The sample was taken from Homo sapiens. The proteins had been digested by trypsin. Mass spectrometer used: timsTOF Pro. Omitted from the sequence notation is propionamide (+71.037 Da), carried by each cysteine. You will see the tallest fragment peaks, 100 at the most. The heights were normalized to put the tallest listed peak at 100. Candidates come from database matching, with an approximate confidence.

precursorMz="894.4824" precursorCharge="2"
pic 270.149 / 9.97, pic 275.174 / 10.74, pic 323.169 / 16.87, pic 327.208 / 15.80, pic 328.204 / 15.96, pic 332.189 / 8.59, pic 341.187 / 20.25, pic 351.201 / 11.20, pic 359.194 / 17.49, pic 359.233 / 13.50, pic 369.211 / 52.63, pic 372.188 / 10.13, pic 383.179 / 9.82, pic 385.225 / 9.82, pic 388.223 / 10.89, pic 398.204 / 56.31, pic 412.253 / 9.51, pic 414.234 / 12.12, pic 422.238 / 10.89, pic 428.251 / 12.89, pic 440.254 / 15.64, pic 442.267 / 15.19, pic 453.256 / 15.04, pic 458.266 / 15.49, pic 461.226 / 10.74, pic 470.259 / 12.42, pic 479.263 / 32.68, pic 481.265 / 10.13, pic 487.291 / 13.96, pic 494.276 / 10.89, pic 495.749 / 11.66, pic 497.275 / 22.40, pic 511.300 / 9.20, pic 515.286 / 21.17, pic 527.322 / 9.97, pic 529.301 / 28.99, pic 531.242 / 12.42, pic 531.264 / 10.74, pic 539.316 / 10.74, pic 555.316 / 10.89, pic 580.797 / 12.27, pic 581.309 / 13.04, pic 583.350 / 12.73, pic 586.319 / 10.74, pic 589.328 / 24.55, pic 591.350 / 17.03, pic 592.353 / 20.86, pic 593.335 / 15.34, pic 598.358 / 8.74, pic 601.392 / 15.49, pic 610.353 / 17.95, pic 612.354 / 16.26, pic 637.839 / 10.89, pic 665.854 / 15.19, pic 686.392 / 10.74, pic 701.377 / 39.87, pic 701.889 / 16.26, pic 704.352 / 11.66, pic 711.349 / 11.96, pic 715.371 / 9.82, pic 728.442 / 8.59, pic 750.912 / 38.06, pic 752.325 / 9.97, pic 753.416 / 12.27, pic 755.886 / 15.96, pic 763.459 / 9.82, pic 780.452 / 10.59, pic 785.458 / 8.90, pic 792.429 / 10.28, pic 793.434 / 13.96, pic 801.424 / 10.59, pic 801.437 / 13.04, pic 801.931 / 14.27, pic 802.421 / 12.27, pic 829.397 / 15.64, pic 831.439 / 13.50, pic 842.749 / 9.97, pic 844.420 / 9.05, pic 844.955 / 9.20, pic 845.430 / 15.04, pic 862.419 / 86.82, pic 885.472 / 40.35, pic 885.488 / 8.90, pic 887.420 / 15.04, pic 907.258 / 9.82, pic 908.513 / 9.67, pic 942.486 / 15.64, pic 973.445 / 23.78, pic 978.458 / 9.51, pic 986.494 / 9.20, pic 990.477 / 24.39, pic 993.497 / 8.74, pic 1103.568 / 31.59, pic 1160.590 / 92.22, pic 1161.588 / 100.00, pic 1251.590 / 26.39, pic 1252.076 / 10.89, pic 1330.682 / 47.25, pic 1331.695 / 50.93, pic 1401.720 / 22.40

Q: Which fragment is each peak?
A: 275.174 is y3, 332.189 is y4, 589.328 is y6, 704.352 is y7, 862.419 is y9, 990.477 is y10, 495.749 is y10++, 1103.568 is y11, 1160.590 is y12, 580.797 is y12++, 1330.682 is y14, 665.854 is y14++, 1401.720 is y15, 701.377 is y15++, 750.912 is y16++, 801.424 is y17++, 844.955 is y18++, 458.266 is b5, 515.286 is b6, 844.420 is y9-H2O, 973.445 is y10-NH3, 792.429 is y17-H2O++, 270.149 is b3-H2O, 369.211 is b4-H2O, 440.254 is b5-H2O, 497.275 is b6-H2O, 610.353 is b7-H2O, 780.452 is b9-H2O, 908.513 is b10-H2O, 885.472 is parent-H2O++, 359.194 is int. STVA, 372.188 is int. KEGG, 412.253 is int. IGIQ, 801.931 is y17++ isotope, 1161.588 is y12 isotope, 1331.695 is y14 isotope

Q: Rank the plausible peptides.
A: VSTVAGIGIQGTDKEGGAK
Estimated probability: 99%

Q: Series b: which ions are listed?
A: b5 and b6.

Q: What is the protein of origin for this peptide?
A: NHL repeat-containing protein 2 (NHLRC2, Q8NBF2), residues 311 to 329.